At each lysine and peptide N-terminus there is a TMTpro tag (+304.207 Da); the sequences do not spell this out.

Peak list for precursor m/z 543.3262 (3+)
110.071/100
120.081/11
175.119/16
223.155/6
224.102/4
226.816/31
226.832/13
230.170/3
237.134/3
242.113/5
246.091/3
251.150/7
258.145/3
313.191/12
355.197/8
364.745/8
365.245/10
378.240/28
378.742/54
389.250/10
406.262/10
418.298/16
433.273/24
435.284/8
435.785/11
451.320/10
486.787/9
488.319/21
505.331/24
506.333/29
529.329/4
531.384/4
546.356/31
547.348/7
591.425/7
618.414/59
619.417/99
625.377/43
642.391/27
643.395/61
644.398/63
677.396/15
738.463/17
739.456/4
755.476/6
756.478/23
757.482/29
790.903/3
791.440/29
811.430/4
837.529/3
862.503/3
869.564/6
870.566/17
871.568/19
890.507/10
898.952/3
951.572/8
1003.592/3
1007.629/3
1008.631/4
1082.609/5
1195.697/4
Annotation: 110.07 is immonium H, 625.38 is y5, 546.36 is b2, 791.44 is b4, 433.27 is b1, 488.32 is y4, 738.46 is y6, 175.12 is y1, 677.40 is b3, 313.19 is y5++, 389.25 is y3, 890.51 is b5, 951.57 is y8, 1082.61 is y9, 529.33 is b2-NH3, 1195.70 is y10, 837.53 is y7, 1003.59 is b6
Top candidate: QLMNVLHVITR - 0.99
Calculated monoisotopic mass: 1626.9564 Da

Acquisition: Cleaved with trypsin. The instrument was Orbitrap Fusion Lumos.